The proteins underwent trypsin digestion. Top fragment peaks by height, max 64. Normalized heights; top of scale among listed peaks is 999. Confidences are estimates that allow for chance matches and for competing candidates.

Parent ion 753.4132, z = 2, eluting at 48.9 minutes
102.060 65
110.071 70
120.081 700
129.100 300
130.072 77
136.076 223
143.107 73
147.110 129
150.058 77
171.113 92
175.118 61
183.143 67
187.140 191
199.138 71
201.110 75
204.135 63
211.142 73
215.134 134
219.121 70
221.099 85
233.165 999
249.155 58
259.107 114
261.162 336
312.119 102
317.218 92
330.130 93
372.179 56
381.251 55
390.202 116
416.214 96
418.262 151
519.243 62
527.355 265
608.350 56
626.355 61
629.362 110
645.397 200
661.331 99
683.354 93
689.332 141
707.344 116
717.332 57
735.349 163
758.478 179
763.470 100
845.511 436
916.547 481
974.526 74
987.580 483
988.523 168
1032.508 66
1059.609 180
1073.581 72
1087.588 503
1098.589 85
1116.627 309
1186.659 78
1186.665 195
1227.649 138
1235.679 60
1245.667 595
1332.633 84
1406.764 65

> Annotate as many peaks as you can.
147.110 is y1 +K | 317.218 is y3 +GL | 418.262 is y4 +T | 645.397 is y6 +NL | 758.478 is y7 +L | 845.511 is y8 +S | 916.547 is y9 +A | 987.580 is y10 +A | 1116.627 is y11 +E | 1245.667 is y12 +E | 261.162 is b2 +FI | 390.202 is b3 +E | 519.243 is b4 +E | 661.331 is b6 +AA | 1227.649 is y12-H2O | 233.165 is a2 | 171.113 is GL internal | 312.119 is EEA-H2O internal | 330.130 is EEA internal | 372.179 is IEE internal | 120.081 is imm. F

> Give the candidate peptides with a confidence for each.
* FIEEAASLNLTGLK, very high, 99%

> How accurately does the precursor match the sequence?
By calculation the m/z is 753.4141, which means an error of -1.2 ppm.

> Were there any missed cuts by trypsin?
There are none.